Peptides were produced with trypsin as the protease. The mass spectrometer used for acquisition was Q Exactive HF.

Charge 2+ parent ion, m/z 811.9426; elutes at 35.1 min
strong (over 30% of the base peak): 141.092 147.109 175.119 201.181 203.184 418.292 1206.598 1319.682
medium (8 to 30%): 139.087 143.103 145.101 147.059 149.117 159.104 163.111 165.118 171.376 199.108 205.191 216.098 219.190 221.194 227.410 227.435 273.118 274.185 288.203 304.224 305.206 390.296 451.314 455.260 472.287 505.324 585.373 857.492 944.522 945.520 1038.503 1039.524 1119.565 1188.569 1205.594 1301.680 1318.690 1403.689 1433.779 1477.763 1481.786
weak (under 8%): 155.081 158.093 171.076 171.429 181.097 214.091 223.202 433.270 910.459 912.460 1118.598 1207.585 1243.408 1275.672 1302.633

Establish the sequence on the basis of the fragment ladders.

With a charge of 2+, the precursor at m/z 811.9426 amounts to 1621.871 Da as a neutral molecule.

y fragments, read from the C-terminus, starting with one water and one proton (19.018):
y1 175.119: +156.101 = R
y2 274.185: +99.066 = V
y4 472.287: +198.102 = maybe P + T; order not shown
y5 585.373: +113.086 = L/I
y? 857.492: +272.119 = an unassigned stretch
y? 944.522: +87.030 = S
y? 1205.594: +261.072 = maybe C(+57.02) + T, or M(+15.99) + N; order not shown
Beyond the last y ion, up to the whole peptide (MH+): 417.28 = L/I with the terminal +304.21

From a start of one proton (1.007), the b ions read from the N-terminal end:
b1 418.292: +417.285 = L/I with the terminal +304.21
b2 505.324: +87.032 = S
b? 910.459: +405.135 = an unassigned stretch
b? 1038.503: +128.044 = Q

Joining the ladders at b 505.324 and y 944.522: 174.04 = an unassigned stretch
Joining the ladders at b 910.459 and y 857.492: 144.07 = maybe G + S; order not shown

Result: [+304.2054]-LS[174.04 Da]S[144.07 Da]QL[198.102 Da]VR, incomplete where a mass is shown. I and L are not distinguished.

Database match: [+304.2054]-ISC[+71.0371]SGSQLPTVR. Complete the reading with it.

C[+71.0371] accounts for the 174.04 gap (calc. 174.046).
GS accounts for the 144.07 gap (calc. 144.053).
PT accounts for the 198.102 gap (calc. 198.100).
Total: 1621.876 Da calculated, 1621.871 Da from the precursor.

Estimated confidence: good
Fragment ions:
mz,ion
175.119,y1 +R
274.185,y2 +V
472.287,y4 +PT
585.373,y5 +L
857.492,y8 +GSQ
944.522,y9 +S
1205.594,y11 +SC[+71.0371]
418.292,b1 +[+304.2054]-I
505.324,b2 +S
910.459,b6
1038.503,b7 +Q
158.093,y1-NH3
455.260,y4-NH3
1188.569,y11-NH3
390.296,a1
273.118,internal-GSQ
945.520,y9+i